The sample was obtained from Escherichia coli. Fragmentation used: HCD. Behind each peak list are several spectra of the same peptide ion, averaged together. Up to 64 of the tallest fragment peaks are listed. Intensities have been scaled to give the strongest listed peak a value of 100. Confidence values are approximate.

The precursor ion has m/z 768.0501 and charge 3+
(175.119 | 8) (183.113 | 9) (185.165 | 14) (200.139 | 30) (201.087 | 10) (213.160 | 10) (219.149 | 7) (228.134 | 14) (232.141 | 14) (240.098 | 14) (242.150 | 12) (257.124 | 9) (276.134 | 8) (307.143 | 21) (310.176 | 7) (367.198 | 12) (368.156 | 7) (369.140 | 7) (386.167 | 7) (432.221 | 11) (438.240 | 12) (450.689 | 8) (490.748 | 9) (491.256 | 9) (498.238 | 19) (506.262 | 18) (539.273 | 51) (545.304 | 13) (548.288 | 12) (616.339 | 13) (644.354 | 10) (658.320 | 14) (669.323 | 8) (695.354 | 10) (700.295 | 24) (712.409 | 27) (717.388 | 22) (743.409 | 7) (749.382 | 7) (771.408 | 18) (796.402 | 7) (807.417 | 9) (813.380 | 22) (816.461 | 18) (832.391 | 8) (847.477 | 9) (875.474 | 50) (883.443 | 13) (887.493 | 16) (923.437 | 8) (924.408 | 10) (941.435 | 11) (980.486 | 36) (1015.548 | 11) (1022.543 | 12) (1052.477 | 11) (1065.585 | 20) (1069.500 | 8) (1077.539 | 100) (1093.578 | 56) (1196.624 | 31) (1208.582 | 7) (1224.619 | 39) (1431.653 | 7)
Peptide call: NRITIN(+0.98)YFAMPPSTFGAIC(+57.02)K - 50%; else N(+0.98)RITINYFAMPPSTFGAIC(+57.02)K - 40%
Positional isomers that this scan does not fully resolve.
Protein match: Glucose-6-phosphate 1-dehydrogenase (zwf, P0AC53)
Position in protein: 110-129
Organism: Escherichia coli
Fragment assignments (best match):
(175.119 | 8)[?] (183.113 | 9)[?] (185.165 | 14)[?] (200.139 | 30)[?] (201.087 | 10)[?] (213.160 | 10)[?] (219.149 | 7)[?] (228.134 | 14)[?] (232.141 | 14)[?] (240.098 | 14)[?] (242.150 | 12)[internal GAI] (257.124 | 9)[?] (276.134 | 8)[internal FGA] (307.143 | 21)[y_2] (310.176 | 7)[?] (367.198 | 12)[?] (368.156 | 7)[?] (369.140 | 7)[?] (386.167 | 7)[?] (432.221 | 11)[?] (438.240 | 12)[?] (450.689 | 8)[?] (490.748 | 9)[y_9++] (491.256 | 9)[y_9++ isotope] (498.238 | 19)[?] (506.262 | 18)[?] (539.273 | 51)[y_10++] (545.304 | 13)[?] (548.288 | 12)[y_5] (616.339 | 13)[?] (644.354 | 10)[?] (658.320 | 14)[?] (669.323 | 8)[?] (695.354 | 10)[y_6] (700.295 | 24)[?] (712.409 | 27)[?] (717.388 | 22)[?] (743.409 | 7)[?] (749.382 | 7)[?] (771.408 | 18)[?] (796.402 | 7)[y_7] (807.417 | 9)[?] (813.380 | 22)[?] (816.461 | 18)[?] (832.391 | 8)[?] (847.477 | 9)[?] (875.474 | 50)[?] (883.443 | 13)[?] (887.493 | 16)[?] (923.437 | 8)[?] (924.408 | 10)[?] (941.435 | 11)[?] (980.486 | 36)[y_9] (1015.548 | 11)[?] (1022.543 | 12)[?] (1052.477 | 11)[?] (1065.585 | 20)[?] (1069.500 | 8)[?] (1077.539 | 100)[y_10] (1093.578 | 56)[?] (1196.624 | 31)[?] (1208.582 | 7)[y_11] (1224.619 | 39)[?] (1431.653 | 7)[?]